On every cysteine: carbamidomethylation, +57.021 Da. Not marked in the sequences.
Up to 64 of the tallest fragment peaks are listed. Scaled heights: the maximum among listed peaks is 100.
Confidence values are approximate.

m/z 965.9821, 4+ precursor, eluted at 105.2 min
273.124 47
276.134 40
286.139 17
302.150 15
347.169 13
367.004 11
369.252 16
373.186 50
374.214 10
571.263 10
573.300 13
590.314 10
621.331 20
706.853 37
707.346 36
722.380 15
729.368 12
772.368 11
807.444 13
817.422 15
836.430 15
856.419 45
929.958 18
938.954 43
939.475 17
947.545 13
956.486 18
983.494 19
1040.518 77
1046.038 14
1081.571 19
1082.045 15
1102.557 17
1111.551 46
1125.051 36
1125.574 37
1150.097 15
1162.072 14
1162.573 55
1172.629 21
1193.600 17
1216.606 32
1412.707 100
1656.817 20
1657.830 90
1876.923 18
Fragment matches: y_5 at 621.33, y_6 +T at 722.38, y_7 +N at 836.43, y_8 +F at 983.49, y_9 +G at 1040.52, y_10 +A at 1111.55, y_13 +PGF at 1412.71, y_13^2+ at 706.85, b_4 at 369.25, b_19 at 1876.92, b_19^2+ at 938.95, b_22^2+ +PFQ at 1125.05, b_18-18^2+ at 856.42, b_19-18^2+ at 929.96, b_24-17^2+ at 1216.61, internal FQ at 276.13, internal PGF at 302.15, internal PFQ at 373.19, internal PFQLS at 573.30
Call: IAALLDEGHAHLGSAGESFPFQLSPGFAGFNTPTTFR
How sure: fairly confident, 90%
Molecular formula: C177H258N46O52
Calculated mass: 3859.8958 Da
Error: +0.9 ppm
Matched intensity: 53%
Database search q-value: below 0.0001

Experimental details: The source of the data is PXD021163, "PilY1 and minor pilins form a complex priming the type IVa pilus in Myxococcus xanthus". The sample comes from Myxococcus xanthus DK 1622. Digested with trypsin. The instrument used was Q Exactive.